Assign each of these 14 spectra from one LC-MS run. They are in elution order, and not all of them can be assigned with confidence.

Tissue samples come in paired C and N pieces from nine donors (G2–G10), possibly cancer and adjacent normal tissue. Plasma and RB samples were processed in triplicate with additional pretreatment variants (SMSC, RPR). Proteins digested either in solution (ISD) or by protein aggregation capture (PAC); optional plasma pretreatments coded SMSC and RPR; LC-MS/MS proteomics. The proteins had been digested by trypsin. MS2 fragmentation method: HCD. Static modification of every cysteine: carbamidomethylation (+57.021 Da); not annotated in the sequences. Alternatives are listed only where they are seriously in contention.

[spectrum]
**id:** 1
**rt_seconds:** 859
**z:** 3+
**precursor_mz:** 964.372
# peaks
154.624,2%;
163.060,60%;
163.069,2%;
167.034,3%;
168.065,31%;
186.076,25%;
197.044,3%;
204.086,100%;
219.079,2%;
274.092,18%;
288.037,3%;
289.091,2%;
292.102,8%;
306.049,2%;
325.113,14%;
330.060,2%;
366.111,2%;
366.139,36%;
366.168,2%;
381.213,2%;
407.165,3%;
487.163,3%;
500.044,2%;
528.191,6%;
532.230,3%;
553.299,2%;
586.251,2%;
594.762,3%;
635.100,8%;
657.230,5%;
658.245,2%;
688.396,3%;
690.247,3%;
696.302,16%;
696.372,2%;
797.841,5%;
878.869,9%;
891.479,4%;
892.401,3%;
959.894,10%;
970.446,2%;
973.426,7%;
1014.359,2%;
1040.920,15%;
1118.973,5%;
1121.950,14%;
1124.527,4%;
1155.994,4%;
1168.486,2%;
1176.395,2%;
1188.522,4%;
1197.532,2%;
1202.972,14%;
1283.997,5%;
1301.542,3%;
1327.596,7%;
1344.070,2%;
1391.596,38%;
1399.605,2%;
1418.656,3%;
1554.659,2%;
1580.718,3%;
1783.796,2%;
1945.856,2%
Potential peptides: {"AM(+15.99)SSNETAAYK with an N-glycan of about 1703 Da, composition not settled": "90%"}
Fragment annotation:
  168.065 HexNAc-2H2O
  186.076 HexNAc-H2O
  204.086 HexNAc
  219.079 b2
  366.139 HexHexNAc
  381.213 y3
  528.191 Hex2HexNAc
  532.230 Y2^3
  553.299 y5
  586.251 Y3^3
  594.762 Y0^2
  696.302 Y1^2
  797.841 Y2^2
  878.869 Y3^2
  959.894 Y4^2
  970.446 y9
  1040.920 Y5^2
  1188.522 Y0
  1391.596 Y1

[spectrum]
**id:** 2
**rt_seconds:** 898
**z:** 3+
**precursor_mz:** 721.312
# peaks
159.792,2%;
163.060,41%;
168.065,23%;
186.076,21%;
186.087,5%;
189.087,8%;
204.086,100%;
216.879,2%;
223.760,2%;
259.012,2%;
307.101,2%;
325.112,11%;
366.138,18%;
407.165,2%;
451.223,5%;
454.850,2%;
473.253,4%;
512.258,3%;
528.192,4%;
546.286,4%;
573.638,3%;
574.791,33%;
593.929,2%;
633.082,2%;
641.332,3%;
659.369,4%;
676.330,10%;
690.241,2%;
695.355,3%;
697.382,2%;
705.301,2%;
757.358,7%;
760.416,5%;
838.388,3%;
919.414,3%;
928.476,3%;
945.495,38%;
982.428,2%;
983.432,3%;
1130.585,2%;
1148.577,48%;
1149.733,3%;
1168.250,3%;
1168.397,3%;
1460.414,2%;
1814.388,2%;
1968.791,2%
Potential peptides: {"N(+1216.42)ATLAEQAK": "90%"}
PTMs: an N-glycan of composition HexNAc2Hex5 on N1
Explained intensity: 74%
Fragment annotation:
  168.065 HexNAc-2H2O
  186.076 HexNAc-H2O
  186.087 b2
  204.086 HexNAc
  366.138 HexHexNAc
  451.223 Y2^3
  473.253 Y0^2
  528.192 Hex2HexNAc
  546.286 y5
  574.791 Y1^2
  659.369 y6
  676.330 Y2^2
  757.358 Y3^2
  760.416 y7
  838.388 Y4^2
  919.414 Y5^2
  945.495 Y0
  1148.577 Y1

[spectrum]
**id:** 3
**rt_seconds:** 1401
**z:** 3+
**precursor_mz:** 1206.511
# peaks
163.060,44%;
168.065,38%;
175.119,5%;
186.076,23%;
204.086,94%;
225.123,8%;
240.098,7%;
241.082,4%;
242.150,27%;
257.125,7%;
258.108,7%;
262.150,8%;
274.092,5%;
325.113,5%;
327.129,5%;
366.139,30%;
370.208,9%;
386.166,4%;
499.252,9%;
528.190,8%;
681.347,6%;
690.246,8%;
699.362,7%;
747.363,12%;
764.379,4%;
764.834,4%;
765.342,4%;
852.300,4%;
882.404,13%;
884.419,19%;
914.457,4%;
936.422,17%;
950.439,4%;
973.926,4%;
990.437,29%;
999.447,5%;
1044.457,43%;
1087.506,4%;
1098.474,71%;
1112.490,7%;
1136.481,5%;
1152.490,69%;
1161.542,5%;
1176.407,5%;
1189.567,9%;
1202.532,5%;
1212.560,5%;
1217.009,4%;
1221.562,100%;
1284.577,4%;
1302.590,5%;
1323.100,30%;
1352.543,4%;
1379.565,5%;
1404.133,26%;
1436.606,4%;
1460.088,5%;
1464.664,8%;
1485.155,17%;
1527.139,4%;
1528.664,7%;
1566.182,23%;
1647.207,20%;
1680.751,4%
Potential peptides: {"IQQESLGSAPLM(+15.99)GDDHPN(+1378.48)ASR": "90%"}
PTMs: oxidation on M12 and an N-glycan of composition HexNAc2Hex6 on N18
Explained intensity: 61%
Fragment annotation:
  168.065 HexNAc-2H2O
  175.119 y1
  186.076 HexNAc-H2O
  204.086 HexNAc
  225.123 b2-17
  240.098 int QE-18
  242.150 b2
  257.125 int QQ
  258.108 int QE
  262.150 y2
  366.139 HexHexNAc
  370.208 b3
  386.166 int QQE
  499.252 b4
  528.190 Hex2HexNAc
  681.347 y6
  699.362 b6
  882.404 Y2^3
  914.457 b9
  936.422 Y3^3
  990.437 y19-18^2
  999.447 y19^2
  1044.457 Y5^3
  1221.562 Y1^2
  1323.100 Y2^2
  1404.133 Y3^2
  1485.155 Y4^2
  1566.182 Y5^2

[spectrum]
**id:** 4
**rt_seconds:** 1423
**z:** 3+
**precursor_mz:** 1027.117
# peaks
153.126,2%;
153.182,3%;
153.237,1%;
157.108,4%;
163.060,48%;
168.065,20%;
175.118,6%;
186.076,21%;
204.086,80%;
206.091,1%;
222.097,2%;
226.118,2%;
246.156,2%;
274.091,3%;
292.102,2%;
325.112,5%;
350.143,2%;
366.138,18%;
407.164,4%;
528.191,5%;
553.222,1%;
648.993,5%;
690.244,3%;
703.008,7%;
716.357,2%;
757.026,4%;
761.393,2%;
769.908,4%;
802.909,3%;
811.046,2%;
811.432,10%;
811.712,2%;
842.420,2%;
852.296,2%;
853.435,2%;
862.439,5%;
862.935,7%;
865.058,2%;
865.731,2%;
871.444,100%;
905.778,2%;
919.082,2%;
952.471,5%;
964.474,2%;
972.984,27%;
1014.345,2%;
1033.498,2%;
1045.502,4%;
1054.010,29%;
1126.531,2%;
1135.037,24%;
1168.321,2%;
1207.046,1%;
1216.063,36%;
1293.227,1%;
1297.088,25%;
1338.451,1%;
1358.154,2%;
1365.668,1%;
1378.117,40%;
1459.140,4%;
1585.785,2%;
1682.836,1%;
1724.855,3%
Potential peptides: no peptide assigned

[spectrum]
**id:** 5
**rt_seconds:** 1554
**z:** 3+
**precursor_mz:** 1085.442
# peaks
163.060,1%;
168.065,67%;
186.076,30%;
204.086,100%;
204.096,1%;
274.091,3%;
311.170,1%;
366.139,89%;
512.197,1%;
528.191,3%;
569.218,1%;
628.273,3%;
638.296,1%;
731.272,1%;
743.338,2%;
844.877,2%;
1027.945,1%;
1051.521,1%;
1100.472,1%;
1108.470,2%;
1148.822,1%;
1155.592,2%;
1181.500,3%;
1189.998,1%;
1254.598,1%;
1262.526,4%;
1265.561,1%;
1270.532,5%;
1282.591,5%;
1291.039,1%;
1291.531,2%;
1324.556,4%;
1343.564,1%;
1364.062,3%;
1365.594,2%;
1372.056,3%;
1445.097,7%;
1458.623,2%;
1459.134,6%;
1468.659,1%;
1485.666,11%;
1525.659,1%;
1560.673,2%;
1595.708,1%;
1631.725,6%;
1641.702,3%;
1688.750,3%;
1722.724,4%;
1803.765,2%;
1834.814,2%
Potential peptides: {"CAPVN(+1971.72)ISCYAK": "90%"}
PTMs: an N-glycan of composition HexNAc5Hex5Fuc1 on N5
Explained intensity: 81%
Fragment annotation:
  168.065 HexNAc-2H2O
  186.076 HexNAc-H2O
  204.086 HexNAc
  311.170 int PVN
  366.139 HexHexNAc
  512.197 HexHexNAcFuc
  528.191 Hex2HexNAc
  628.273 y5
  638.296 b6-17
  743.338 Y1^2
  844.877 Y2^2
  1051.521 y9
  1282.591 Y0
  1485.666 Y1
  1631.725 Y1+Fuc
  1688.750 Y2
  1834.814 Y2+Fuc

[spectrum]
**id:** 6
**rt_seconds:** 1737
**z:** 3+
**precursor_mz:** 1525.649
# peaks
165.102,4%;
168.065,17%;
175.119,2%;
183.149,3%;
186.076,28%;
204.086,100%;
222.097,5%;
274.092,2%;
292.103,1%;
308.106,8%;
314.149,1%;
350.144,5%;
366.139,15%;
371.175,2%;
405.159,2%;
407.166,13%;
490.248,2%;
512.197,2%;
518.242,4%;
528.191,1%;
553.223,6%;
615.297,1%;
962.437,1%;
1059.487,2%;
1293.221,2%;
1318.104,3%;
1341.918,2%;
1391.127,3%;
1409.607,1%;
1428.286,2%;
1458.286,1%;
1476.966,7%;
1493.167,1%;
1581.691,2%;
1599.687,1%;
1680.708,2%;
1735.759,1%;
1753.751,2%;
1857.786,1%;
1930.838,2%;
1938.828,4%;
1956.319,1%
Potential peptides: none found

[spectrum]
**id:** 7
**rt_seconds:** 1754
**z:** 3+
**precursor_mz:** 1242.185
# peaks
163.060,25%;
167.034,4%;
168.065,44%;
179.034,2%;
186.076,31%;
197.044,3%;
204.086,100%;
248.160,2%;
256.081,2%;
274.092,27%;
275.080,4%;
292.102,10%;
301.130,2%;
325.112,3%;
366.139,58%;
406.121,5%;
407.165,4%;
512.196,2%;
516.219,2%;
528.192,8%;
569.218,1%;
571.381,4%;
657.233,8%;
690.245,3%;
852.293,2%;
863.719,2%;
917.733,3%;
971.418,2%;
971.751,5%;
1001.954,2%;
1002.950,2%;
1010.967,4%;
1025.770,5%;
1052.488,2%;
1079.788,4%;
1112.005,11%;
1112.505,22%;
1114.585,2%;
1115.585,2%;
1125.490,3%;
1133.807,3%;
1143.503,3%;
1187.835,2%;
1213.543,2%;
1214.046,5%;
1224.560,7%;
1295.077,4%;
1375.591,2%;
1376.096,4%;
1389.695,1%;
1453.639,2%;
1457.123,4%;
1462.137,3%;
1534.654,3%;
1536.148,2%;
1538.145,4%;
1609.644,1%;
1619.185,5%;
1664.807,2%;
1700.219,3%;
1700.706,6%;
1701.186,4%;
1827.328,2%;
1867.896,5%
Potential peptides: {"CNMINGTDGDSFHPLITK plus an N-glycan near 1705 Da; its composition is open": "90%"}
Fragment annotation:
  168.065 HexNAc-2H2O
  186.076 HexNAc-H2O
  204.086 HexNAc
  248.160 y2
  275.080 b2
  366.139 HexHexNAc
  406.121 b3
  528.192 Hex2HexNAc
  571.381 y5
  971.418 Y5^3
  1112.005 Y1^2
  1112.505 Y1^2 M+1
  1114.585 y10
  1115.585 y10 M+1
  1213.543 Y2^2
  1214.046 Y2^2 M+1
  1375.591 Y4^2
  1376.096 Y4^2 M+1

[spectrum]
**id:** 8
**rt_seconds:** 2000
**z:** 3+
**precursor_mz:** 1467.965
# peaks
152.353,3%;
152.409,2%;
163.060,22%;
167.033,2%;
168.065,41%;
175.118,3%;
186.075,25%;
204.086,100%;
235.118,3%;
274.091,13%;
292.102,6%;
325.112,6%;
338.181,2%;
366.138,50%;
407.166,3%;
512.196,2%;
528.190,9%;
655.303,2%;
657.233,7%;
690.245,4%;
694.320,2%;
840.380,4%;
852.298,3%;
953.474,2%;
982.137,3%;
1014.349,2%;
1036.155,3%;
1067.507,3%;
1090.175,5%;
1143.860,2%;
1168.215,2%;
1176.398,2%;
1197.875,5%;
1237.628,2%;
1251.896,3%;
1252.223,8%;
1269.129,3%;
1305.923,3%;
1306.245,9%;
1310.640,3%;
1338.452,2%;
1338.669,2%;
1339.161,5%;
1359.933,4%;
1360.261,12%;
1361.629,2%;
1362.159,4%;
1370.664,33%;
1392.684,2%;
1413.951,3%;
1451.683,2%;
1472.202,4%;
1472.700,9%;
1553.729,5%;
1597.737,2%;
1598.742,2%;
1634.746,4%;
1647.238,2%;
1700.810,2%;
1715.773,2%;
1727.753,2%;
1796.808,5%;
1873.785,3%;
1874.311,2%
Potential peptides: {"GLVM(+15.99)NYPHITNLTNLGQSTEYR plus an N-glycan near 1865 Da; its composition is open": "90%"}
Fragment annotation:
  168.065 HexNAc-2H2O
  175.118 y1
  186.075 HexNAc-H2O
  204.086 HexNAc
  235.118 int PH
  338.181 y2
  366.138 HexHexNAc
  528.190 Hex2HexNAc
  655.303 y5
  694.320 b6
  840.380 y7
  953.474 y8
  1067.507 y9
  1143.860 Y5^3
  1269.129 Y0^2
  1370.664 Y1^2
  1472.202 Y2^2
  1472.700 Y2^2 M+1

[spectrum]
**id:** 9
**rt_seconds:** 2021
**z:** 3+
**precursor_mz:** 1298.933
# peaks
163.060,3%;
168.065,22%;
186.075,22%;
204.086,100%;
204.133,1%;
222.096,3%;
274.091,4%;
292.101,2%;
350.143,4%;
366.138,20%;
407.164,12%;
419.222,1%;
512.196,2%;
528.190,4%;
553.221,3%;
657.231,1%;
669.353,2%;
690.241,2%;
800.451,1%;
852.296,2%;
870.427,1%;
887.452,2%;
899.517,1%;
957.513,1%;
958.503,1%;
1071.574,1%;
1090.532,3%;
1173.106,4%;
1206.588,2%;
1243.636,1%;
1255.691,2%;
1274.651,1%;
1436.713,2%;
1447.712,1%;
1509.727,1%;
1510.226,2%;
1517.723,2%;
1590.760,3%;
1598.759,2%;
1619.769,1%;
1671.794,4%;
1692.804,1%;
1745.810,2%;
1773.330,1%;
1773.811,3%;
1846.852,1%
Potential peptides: {"SLTQGSLIVGDLAPVNGTSQGK, glycosylated (about 1753 Da of glycan, composition uncertain)": "90%"}
Fragment annotation:
  168.065 HexNAc-2H2O
  186.075 HexNAc-H2O
  204.086 HexNAc
  204.133 y2
  366.138 HexHexNAc
  419.222 y4
  512.196 HexHexNAcFuc
  528.190 Hex2HexNAc
  669.353 b7-18
  800.451 b8
  870.427 y9-17
  887.452 y9
  899.517 b9
  958.503 y10
  1071.574 b11
  1173.106 Y1^2
  1243.636 y13
  1255.691 b13
  1274.651 Y2^2
  1436.713 Y4^2
  1517.723 Y5^2

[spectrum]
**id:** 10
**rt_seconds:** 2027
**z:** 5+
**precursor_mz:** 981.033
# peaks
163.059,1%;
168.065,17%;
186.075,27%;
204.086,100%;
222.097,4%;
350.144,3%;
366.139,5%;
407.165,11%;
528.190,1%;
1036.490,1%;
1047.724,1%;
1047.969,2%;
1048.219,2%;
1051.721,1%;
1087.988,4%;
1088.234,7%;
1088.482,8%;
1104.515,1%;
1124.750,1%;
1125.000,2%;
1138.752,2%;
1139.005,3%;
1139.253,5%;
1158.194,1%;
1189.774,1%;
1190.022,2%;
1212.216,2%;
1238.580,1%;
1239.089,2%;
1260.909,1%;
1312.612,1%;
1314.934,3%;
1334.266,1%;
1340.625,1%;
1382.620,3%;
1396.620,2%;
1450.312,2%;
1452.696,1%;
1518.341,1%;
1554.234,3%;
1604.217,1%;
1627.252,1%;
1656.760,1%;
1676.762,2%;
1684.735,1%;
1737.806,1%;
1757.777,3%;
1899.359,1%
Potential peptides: no confident match

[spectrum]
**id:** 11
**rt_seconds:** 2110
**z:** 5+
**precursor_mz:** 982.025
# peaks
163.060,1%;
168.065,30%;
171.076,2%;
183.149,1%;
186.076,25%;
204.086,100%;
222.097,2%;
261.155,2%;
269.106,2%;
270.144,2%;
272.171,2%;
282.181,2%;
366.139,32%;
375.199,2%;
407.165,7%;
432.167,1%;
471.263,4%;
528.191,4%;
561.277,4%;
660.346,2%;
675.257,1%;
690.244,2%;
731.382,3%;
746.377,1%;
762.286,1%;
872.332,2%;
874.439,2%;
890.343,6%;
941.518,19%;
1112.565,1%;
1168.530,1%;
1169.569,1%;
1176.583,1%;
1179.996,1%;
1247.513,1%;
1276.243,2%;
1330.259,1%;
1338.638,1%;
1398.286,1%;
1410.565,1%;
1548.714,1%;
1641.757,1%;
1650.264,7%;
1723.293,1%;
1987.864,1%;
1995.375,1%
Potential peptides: {"MHYDQSQPPYYN(+1809.67)VTAM(+15.99)NVPIAVWNGGK": "90%"}
PTMs: an N-glycan of composition HexNAc5Hex4Fuc1 on N12 and oxidation on M16
Explained intensity: 88%
Fragment annotation:
  168.065 HexNAc-2H2O
  186.076 HexNAc-H2O
  204.086 HexNAc
  261.155 y3
  269.106 b2
  282.181 int PIA
  366.139 HexHexNAc
  375.199 y4
  432.167 b3
  471.263 y9^2
  528.191 Hex2HexNAc
  561.277 y5
  660.346 y6
  675.257 b5
  731.382 y7
  762.286 b6
  872.332 b7-18
  890.343 b7
  941.518 y9
  1247.513 b10
  1276.243 Y4^3
  1330.259 Y5^3
  1410.565 b11
  1548.714 Y0^2
  1650.264 Y1^2
  1723.293 Y1+Fuc^2

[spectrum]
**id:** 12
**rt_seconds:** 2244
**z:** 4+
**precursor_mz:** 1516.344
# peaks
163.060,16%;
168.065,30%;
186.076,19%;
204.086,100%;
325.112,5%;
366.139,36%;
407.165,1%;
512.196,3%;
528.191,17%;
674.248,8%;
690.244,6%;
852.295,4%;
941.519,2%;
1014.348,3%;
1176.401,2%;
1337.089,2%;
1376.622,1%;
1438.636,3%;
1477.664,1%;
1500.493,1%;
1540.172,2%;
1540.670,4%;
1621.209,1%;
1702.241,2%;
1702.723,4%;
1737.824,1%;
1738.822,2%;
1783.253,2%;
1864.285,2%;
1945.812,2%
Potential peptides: no reliable match

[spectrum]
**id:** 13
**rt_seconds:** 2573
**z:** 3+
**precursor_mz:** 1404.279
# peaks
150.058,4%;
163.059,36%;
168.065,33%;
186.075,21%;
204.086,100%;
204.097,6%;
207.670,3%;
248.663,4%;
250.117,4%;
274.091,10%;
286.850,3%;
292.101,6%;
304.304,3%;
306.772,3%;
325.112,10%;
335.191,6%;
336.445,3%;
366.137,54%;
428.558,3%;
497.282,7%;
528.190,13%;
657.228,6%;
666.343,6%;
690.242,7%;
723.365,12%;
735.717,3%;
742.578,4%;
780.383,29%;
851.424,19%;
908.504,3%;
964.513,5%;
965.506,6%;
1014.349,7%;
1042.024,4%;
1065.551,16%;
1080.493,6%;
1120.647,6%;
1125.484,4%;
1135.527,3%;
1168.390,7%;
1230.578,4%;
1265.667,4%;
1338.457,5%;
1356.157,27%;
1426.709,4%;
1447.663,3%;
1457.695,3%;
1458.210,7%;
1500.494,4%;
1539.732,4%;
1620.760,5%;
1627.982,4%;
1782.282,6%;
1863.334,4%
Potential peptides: {"TFNYNFSALANTVTLAGGPSFTSK, glycosylated (about 1703 Da of glycan, composition uncertain)": "90%"}
Fragment annotation:
  168.065 HexNAc-2H2O
  186.075 HexNAc-H2O
  204.086 HexNAc
  335.191 y3
  366.137 HexHexNAc
  528.190 Hex2HexNAc
  666.343 y6
  723.365 y7
  780.383 y8
  851.424 y9
  964.513 y10
  1065.551 y11
  1265.667 y13
  1356.157 Y1^2
  1457.695 Y2^2

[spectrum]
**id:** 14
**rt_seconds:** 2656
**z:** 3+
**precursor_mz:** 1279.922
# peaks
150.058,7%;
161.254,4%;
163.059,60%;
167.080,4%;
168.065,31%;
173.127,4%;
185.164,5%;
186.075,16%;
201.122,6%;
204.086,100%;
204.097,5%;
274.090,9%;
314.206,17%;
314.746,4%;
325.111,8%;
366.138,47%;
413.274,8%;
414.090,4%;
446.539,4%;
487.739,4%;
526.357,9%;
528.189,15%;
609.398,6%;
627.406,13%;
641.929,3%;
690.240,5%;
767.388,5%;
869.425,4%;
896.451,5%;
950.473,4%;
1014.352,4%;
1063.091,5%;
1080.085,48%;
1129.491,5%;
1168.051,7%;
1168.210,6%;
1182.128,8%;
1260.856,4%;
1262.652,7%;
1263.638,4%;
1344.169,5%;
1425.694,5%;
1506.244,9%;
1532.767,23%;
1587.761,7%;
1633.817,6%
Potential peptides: {"SLLVLTPAGLTQMLNQTR with an N-glycan of about 1882 Da, composition not settled": "90%"}
Fragment annotation:
  168.065 HexNAc-2H2O
  173.127 a2
  186.075 HexNAc-H2O
  201.122 b2
  204.086 HexNAc
  274.090 NeuAc-H2O
  314.206 b3
  366.138 HexHexNAc
  413.274 b4
  487.739 y8-17^2
  526.357 b5
  528.189 Hex2HexNAc
  609.398 b6-18
  627.406 b6
  1080.085 Y1^2
  1262.652 Y3^2